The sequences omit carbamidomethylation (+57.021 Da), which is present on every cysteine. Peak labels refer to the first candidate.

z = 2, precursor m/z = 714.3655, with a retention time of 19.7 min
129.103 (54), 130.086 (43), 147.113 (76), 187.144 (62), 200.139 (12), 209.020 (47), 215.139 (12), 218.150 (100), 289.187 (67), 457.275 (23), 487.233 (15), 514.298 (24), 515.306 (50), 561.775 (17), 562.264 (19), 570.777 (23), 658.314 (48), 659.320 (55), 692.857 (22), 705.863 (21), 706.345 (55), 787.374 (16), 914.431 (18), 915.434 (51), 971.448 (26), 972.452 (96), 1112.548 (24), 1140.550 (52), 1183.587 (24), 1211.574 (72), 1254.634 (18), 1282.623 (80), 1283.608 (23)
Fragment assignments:
| m/z | ion |
|---|---|
| 129.103 | y1-H2O+ |
| 130.086 | y1-NH3+ |
| 147.113 | y1+ |
| 187.144 | a2+ |
| 200.139 | y2-H2O+ |
| 215.139 | b2+ |
| 218.150 | y2+ |
| 289.187 | y3+ |
| 457.275 | y5+ |
| 514.298 | y6+ |
| 658.314 | b6+ |
| 914.431 | b8+ |
| 971.448 | b9+ |
Interpretation: TIGRDDQQGPAAAK
Confidence: 0.99
Could also be: none found
Backbone bonds with an ion: 7 of 13; Precursor neutral mass: 1426.716 Da

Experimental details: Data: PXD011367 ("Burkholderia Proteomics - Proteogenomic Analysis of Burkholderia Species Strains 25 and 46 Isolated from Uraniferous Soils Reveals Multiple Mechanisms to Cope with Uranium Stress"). Sample from Burkholderia sp. H5.7(2011). The sample: strain: SRS-46; genome: SAMN08567954; material: cells; treatment: uranyl nitrate; dose: 1000 µM uranium; time: 1 day; medium: 4 M medium with 0.04% yeast extract. Proteins were digested with trypsin. Note that the instrument was Q Exactive.